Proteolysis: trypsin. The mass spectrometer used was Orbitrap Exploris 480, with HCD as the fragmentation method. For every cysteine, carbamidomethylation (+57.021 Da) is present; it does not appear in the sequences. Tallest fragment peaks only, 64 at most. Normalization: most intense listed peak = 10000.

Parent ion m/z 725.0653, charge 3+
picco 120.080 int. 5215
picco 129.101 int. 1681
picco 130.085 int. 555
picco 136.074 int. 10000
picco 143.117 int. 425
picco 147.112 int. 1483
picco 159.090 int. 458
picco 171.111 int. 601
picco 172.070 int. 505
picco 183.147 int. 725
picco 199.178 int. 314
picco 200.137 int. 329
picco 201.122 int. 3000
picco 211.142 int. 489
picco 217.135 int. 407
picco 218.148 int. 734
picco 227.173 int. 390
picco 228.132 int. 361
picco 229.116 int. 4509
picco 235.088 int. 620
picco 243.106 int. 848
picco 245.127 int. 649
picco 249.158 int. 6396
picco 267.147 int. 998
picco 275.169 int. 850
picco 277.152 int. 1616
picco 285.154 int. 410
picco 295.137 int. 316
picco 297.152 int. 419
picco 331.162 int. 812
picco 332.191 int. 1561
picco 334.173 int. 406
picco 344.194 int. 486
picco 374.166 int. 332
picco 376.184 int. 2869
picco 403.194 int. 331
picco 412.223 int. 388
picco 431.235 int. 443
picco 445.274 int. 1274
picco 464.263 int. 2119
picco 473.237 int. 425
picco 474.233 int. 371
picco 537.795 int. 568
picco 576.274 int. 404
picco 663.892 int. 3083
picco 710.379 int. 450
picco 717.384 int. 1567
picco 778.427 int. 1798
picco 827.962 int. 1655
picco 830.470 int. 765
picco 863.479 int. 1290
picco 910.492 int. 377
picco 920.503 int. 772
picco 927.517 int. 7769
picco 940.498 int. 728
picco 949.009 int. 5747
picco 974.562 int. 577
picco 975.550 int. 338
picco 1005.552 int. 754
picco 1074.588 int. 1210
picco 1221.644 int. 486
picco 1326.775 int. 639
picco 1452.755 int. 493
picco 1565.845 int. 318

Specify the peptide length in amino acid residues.
The peptide is 21 residues long.

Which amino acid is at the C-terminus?
Lysine [K].

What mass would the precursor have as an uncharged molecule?
2172.174 Da. Working: subtract the proton mass 1.00728 from the m/z, then multiply by 3.

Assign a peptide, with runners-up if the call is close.
* YLGNAVNDPVRPFTAILGGAK, 0.99

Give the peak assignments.
- imm Y, 136.074
- a2, 249.158
- y19^2, 949.009
- imm F, 120.080
- y13^2, 663.892
- y2-NH3, 201.122
- y15^2, 778.427
- y1-H2O, 129.101
- y16^2, 827.962
- b2, 277.152
- y4, 332.191
- y1, 147.112
- y17^2, 863.479
- y5, 445.274
- y3, 275.169
- internal GNA, 243.106
- y18^2, 920.503
- y20^2, 1005.552
- y2, 218.148
- y19-NH3^2, 940.498
- internal PF, 245.127
- y13, 1326.775
- internal LG, 171.111
- y10, 974.562
- y1-NH3, 130.085
- internal GN, 172.070
- internal LG-CO, 143.117
- internal LGN, 285.154
- b3, 334.173
- internal IL, 227.173
- internal LGG, 228.132
- y2-H2O, 200.137
- internal IL-CO, 199.178